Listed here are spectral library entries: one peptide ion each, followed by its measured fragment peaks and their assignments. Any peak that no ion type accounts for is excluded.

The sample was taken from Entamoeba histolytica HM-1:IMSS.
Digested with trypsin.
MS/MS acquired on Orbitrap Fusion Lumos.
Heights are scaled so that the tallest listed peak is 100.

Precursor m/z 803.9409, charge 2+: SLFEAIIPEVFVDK
833.44[100%] = y7
946.52[42%] = y8
173.13[40%] = a2
348.16[33%] = internal-FEA
277.12[32%] = internal-FE
201.12[31%] = b2
1059.61[24%] = y9
1130.64[21%] = y10
326.17[21%] = internal-PEV
548.27[19%] = b5
473.24[19%] = internal-PEVF
508.28[19%] = y4
572.31[13%] = internal-PEVFV
530.26[13%] = b5-H2O
348.19[13%] = b3
1259.69[12%] = y11
607.35[12%] = y5
227.10[12%] = internal-PE
687.33[11%] = internal-PEVFVD
461.24[11%] = internal-LFEA
249.12[11%] = internal-FE-CO
477.23[9%] = b4
459.22[8%] = b4-H2O
262.14[8%] = y2
361.21[7%] = y3
661.35[7%] = b6
314.17[6%] = internal-EAI
643.34[5%] = b6-H2O
520.28[5%] = a5
330.18[5%] = b3-H2O
201.09[4%] = internal-EA
Conf.: 0.99

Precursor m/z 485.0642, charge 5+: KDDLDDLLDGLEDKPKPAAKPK
702.29[100%] = b6
747.42[56%] = y14^2
689.91[47%] = y13^2
498.62[45%] = y14^3
604.85[44%] = y11^2
244.17[40%] = y2
201.12[38%] = internal-DL-CO
815.38[38%] = b7
536.31[33%] = y15^3
611.39[28%] = y6
226.16[27%] = y2-H2O
229.12[25%] = internal-DL
587.27[25%] = b5
306.20[23%] = y6^2
460.27[22%] = y13^3
472.24[22%] = b4
836.54[19%] = y8
595.85[17%] = y11-H2O^2
359.16[16%] = b3
286.14[16%] = internal-LDG
244.13[15%] = b2
482.82[14%] = y9^2
661.40[13%] = y12^2
540.33[13%] = y10^2
684.28[13%] = b6-H2O
593.38[10%] = internal-PKPAAK
797.37[9%] = b7-H2O
368.23[9%] = internal-KPAA
226.12[8%] = b2-H2O
240.13[7%] = internal-PAA
Conf.: 0.99

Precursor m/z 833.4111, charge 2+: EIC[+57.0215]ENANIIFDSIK
215.14[100%] = a2
722.41[72%] = y6
609.32[72%] = y5
1134.61[58%] = y10
949.53[53%] = y8
1020.57[43%] = y9
290.08[40%] = internal-C[+57.0215]E
385.15[38%] = b3-H2O
1263.66[38%] = y11
1423.69[37%] = y12
462.26[30%] = y4
347.23[27%] = y3
835.49[26%] = y7
404.12[24%] = internal-C[+57.0215]EN
699.28[20%] = b6-H2O
262.09[18%] = internal-C[+57.0215]E-CO
243.13[18%] = b2
225.12[14%] = b2-H2O
403.16[12%] = b3
1246.64[11%] = y11-NH3
475.16[10%] = internal-C[+57.0215]ENA
1117.59[10%] = y10-NH3
260.20[9%] = y2
931.52[9%] = y8-H2O
926.40[9%] = b8-H2O
1245.65[7%] = y11-H2O
413.21[7%] = internal-NANI
186.09[7%] = internal-NA
Conf.: 0.99

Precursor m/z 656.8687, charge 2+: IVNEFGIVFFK
185.16[100%] = a2
1100.58[46%] = y9
147.11[40%] = y1
213.16[35%] = b2
441.25[32%] = y3
857.49[26%] = y7
710.42[26%] = y6
294.18[21%] = y2
540.32[21%] = y4
1199.64[12%] = y10
327.20[11%] = b3
Conf.: 0.99

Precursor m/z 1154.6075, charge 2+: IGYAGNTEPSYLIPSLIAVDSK
929.53[100%] = y9
1502.85[55%] = y14
519.28[21%] = y5
1042.61[18%] = y10
789.34[12%] = b8-NH3
461.24[12%] = internal-PSYL
349.17[11%] = y3
574.32[11%] = internal-PSYLI
788.36[11%] = b8-H2O
234.15[11%] = y2
632.36[10%] = y6
559.25[9%] = b6-NH3
334.18[8%] = b3
482.30[8%] = internal-PSLIA
448.24[8%] = y4
806.37[8%] = b8
660.30[7%] = b7-NH3
1631.90[6%] = y15
581.37[6%] = internal-PSLIAV
1318.76[5%] = y12
911.52[5%] = y9-H2O
411.26[5%] = internal-LIPS
292.13[5%] = internal-GYA
1732.94[5%] = y16
1379.68[5%] = b13
1266.60[5%] = b12
576.28[4%] = b6
348.16[4%] = internal-PSY
298.18[4%] = internal-IPS
677.32[4%] = b7
Conf.: 0.99

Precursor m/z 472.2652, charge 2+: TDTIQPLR
385.26[100%] = y3
513.31[93%] = y4
727.44[88%] = y6
217.08[63%] = b2
626.40[51%] = y5
175.12[50%] = y1
189.09[42%] = a2
215.14[33%] = internal-TI
187.14[32%] = internal-TI-CO
300.12[30%] = b3-H2O
318.13[29%] = b3
495.30[26%] = y4-H2O
842.47[25%] = y7
496.29[20%] = y4-NH3
197.13[19%] = internal-TI-H2O
101.07[18%] = Imm-Q
368.23[13%] = y3-NH3
Conf.: 0.99